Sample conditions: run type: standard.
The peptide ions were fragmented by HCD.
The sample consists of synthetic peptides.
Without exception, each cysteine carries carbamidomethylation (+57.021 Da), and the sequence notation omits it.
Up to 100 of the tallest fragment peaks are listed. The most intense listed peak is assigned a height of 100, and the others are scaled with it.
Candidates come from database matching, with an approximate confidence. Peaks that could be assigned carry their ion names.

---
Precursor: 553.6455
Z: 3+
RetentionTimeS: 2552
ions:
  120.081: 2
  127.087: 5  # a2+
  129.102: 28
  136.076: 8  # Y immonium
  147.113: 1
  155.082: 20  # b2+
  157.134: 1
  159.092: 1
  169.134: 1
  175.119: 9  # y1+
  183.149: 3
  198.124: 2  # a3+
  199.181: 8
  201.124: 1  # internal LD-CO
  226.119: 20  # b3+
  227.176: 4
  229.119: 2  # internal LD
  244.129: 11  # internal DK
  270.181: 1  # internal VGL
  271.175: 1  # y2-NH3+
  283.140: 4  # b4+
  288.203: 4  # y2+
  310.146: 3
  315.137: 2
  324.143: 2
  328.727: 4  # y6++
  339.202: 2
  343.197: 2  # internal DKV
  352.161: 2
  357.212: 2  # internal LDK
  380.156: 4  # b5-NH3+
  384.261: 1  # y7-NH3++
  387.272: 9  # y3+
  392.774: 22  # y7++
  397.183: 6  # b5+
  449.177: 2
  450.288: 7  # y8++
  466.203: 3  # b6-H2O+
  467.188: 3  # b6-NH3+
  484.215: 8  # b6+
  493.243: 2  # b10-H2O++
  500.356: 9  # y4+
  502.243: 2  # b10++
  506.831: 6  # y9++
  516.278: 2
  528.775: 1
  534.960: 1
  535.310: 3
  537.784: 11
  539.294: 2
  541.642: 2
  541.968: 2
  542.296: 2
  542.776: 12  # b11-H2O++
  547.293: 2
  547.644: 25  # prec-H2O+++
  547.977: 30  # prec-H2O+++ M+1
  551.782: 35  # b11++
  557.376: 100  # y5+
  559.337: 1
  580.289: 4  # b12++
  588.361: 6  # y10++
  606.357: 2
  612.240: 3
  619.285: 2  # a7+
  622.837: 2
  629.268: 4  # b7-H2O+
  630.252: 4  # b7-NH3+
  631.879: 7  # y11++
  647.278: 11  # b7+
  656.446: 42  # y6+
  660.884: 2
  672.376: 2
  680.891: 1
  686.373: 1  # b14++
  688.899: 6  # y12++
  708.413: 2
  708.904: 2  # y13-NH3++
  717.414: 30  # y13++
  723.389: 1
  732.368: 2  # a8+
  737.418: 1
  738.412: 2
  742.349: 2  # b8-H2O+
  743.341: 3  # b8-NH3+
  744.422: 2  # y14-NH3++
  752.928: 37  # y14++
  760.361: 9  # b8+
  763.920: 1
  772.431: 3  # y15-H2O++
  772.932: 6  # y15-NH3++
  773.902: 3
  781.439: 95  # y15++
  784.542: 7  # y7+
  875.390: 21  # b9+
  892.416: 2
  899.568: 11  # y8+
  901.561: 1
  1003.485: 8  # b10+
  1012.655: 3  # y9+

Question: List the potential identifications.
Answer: PGAGNSYLDKVGLVLR
Confidence: very strong
Could also be: none

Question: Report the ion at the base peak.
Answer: m/z 557.376 is identified as y5+, representing the last 5 residues (GLVLR), charge 1+.

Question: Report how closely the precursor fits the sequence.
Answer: Theoretical m/z = 553.6457, thus error = -0.3 ppm.

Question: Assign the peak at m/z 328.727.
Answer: Peak at m/z 328.727, assigned y6++: the last 6 residues (VGLVLR), charge 2+.

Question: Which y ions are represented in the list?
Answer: y1, y2, y3, y4, y5, y6, y7, y8, y9, y10, y11, y12, y13, y14 and y15.